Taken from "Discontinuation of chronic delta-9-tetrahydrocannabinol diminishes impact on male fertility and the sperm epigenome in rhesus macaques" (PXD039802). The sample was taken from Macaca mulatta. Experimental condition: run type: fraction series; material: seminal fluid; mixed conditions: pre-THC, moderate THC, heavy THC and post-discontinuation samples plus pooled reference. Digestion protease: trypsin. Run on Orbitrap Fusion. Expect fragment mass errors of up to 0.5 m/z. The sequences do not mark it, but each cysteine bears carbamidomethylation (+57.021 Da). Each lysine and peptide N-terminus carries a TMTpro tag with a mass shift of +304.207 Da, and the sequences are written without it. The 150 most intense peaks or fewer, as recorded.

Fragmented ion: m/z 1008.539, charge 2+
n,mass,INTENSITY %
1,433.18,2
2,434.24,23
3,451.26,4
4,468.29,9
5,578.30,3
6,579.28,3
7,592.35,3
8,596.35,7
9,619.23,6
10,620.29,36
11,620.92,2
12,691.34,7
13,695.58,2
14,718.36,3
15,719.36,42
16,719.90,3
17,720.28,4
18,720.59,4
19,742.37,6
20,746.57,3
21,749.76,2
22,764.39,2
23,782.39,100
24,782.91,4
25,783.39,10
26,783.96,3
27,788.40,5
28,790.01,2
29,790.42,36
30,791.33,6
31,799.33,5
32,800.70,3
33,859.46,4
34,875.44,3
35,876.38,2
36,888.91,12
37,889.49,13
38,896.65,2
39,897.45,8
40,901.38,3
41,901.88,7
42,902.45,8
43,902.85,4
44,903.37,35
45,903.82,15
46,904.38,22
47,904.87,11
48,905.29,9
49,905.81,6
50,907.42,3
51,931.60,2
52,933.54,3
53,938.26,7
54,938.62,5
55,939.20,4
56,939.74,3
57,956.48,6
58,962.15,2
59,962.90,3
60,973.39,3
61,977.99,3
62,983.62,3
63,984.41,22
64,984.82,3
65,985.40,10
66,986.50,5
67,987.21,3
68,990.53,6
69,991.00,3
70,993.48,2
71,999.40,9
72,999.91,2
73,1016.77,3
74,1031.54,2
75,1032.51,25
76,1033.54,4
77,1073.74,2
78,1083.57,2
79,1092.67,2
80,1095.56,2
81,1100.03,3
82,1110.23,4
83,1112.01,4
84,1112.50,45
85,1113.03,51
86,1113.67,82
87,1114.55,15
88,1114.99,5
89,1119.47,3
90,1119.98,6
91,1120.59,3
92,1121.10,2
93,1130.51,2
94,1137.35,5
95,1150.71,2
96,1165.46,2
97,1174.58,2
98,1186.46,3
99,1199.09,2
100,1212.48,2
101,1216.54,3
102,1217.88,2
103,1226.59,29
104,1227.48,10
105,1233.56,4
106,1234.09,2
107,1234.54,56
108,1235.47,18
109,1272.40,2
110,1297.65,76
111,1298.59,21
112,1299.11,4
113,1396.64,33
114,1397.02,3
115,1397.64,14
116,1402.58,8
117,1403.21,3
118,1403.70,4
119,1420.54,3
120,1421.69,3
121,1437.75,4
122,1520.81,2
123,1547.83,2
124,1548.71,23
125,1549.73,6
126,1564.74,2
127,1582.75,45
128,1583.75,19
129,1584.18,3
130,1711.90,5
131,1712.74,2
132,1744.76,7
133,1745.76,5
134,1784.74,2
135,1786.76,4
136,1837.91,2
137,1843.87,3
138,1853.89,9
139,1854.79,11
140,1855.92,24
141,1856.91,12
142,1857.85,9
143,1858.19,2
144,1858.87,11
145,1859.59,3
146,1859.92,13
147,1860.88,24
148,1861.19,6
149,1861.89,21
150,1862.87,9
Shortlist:
1. EWVAIESDSVQPVPR 99%
Molecular formula: C84[13C]7H143N21[15N]2O28
Calculated monoisotopic mass: 2015.0648 Da
Intensity explained: 56%
Neutral mass: 2015.063 Da
Residues the ladder does not order: S9-V10, P12-V13, P14-R15
Ions assigned: b1 (434.24), y4-NH3 (451.26), y4 (468.29), y5-H2O (578.30), y5-NH3 (579.28), a2 (592.35), y5 (596.35), b2 (620.29), a3 (691.34), b3 (719.36), y7-H2O (764.39), y7 (782.39), b4 (790.42), b4 M+1 (791.33), a5 (875.44), y8 (897.45), b5 (903.37), y9 (984.41), p-H2O^2 (999.40), b6 (1032.51), b6 M+1 (1033.54), y10-H2O (1095.56), y10 (1113.67), y10 M+1 (1114.55), b7 (1119.47), b8-H2O (1216.54), y11 (1226.59), y11 M+1 (1227.48), b8 (1234.54), b8 M+1 (1235.47), y12 (1297.65), y12 M+1 (1298.59), y13 (1396.64), b10-H2O (1402.58), b11 (1548.71), b11 M+1 (1549.73), y14-H2O (1564.74), y14 (1582.75), y14 M+1 (1583.75), b13 (1744.76), b13 M+1 (1745.76)